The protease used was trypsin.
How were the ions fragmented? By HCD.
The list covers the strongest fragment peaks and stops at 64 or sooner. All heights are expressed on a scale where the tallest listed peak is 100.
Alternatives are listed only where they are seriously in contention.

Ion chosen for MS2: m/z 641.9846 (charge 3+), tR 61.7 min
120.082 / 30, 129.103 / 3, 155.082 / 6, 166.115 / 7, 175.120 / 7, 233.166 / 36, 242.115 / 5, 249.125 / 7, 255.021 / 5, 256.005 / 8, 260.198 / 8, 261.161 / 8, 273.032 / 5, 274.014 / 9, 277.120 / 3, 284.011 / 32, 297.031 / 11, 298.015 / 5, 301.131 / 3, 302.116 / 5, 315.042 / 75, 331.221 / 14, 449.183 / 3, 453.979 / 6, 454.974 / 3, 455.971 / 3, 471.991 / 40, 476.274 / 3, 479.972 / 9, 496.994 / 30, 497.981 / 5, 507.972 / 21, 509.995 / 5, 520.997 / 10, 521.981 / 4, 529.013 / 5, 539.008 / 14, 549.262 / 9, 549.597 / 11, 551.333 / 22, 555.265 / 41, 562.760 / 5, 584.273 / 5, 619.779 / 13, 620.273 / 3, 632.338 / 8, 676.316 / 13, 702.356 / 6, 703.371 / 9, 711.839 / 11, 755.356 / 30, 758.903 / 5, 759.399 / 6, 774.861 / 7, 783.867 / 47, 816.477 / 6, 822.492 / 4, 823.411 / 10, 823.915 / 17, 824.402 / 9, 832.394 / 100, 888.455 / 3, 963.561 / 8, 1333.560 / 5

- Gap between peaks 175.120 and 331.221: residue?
  Here the gap is 156.101, a match for arginine (R) with its residue mass of 156.101.

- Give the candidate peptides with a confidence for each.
  FIPGSALNGMVEMMDRR
Conf.: secure, 99%
Lower-ranked matches: none

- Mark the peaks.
  120.082: imm(F), 166.115: y_2(2+), 175.120: y_1, 233.166: a_2, 242.115: int. PGS, 261.161: b_2, 331.221: y_2, 555.265: y_15(3+), 562.760: y_9(2+), 619.779: y_10(2+), 676.316: y_11(2+), 711.839: y_12(2+), 755.356: y_13(2+), 774.861: y_14-H2O(2+), 783.867: y_14(2+), 832.394: y_15(2+)